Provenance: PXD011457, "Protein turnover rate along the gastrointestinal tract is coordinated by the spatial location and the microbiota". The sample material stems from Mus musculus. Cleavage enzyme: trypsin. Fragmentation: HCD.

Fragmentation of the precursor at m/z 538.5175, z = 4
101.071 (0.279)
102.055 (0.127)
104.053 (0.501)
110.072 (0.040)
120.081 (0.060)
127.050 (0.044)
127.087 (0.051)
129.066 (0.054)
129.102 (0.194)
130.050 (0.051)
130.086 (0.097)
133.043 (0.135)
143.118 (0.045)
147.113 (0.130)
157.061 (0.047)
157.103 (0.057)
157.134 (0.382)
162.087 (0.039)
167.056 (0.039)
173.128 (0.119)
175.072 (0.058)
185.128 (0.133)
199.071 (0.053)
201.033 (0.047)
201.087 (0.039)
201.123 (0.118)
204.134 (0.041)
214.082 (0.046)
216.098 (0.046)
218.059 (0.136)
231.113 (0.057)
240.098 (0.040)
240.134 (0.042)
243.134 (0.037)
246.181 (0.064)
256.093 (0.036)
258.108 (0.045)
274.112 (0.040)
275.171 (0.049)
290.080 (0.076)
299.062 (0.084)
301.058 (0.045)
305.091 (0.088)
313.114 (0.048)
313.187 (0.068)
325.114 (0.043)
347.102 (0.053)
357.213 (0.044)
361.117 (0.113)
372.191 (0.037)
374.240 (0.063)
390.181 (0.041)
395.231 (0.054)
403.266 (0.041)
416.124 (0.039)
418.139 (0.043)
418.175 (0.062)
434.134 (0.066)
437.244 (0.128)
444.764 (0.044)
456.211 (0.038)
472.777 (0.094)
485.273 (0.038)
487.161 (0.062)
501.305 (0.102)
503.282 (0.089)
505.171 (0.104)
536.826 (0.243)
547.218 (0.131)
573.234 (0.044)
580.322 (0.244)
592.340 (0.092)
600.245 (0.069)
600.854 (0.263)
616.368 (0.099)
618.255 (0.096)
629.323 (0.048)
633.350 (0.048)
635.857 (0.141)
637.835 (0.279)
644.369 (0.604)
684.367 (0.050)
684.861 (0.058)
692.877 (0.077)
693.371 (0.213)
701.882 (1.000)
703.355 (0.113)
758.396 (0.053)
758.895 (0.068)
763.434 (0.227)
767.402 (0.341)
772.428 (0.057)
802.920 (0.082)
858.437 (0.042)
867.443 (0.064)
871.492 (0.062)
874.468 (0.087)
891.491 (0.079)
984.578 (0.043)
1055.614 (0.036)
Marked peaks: 147.113 = y1; 204.134 = y2; 633.350 = y5; 395.231 = y6++; 444.764 = y7++; 501.305 = y8++; 536.826 = y9++; 600.854 = y10++; 644.369 = y11++; 701.882 = y12++; 767.402 = y13++; 802.920 = y14++; 867.443 = y15++; 201.123 = b2; 418.175 = b4; 547.218 = b5; 618.255 = b6; 129.102 = y1-H2O; 130.086 = y1-NH3; 772.428 = y6-NH3; 871.492 = y7-NH3; 984.578 = y8-NH3; 1055.614 = y9-NH3; 592.340 = y10-NH3++; 635.857 = y11-NH3++; 692.877 = y12-H2O++; 693.371 = y12-NH3++; 758.396 = y13-H2O++; 758.895 = y13-NH3++; 858.437 = y15-H2O++; 240.134 = b3-H2O; 600.245 = b6-H2O; 173.128 = a2; 390.181 = a4; 201.087 = int EA; 216.098 = int SQ; 218.059 = int GC(+57.02); 290.080 = int C(+57.02)E; 305.091 = int SGC(+57.02); 347.102 = int GC(+57.02)E; 361.117 = int C(+57.02)EA; 418.139 = int GC(+57.02)EA; 434.134 = int SGC(+57.02)E; 101.071 = Imm-Q; 102.055 = Imm-E; 104.053 = Imm-M; 133.043 = Imm-C(cam)
Best candidate: LSGC(+57.02)EAMDSQALVRC(+57.02)LRGK
P(correct): 99%
Modified residues: carbamidomethylation on C4 and carbamidomethylation on C15
Calculated monoisotopic mass: 2150.0395 Da
Mass error: +0.7 ppm
Backbone bonds with an ion: 14 of 18
Observed mass: 2150.041 Da
Stretches of unproven order: L1-S2, G3-C4, C15-R17
Probable co-eluting peptide: ALQFLEQVK [z=2] - 185.128 = b2; 246.181 = y2; 313.187 = b3; 374.240 = y3; 503.282 = y4; 616.368 = y5; 763.434 = y6; 891.491 = y7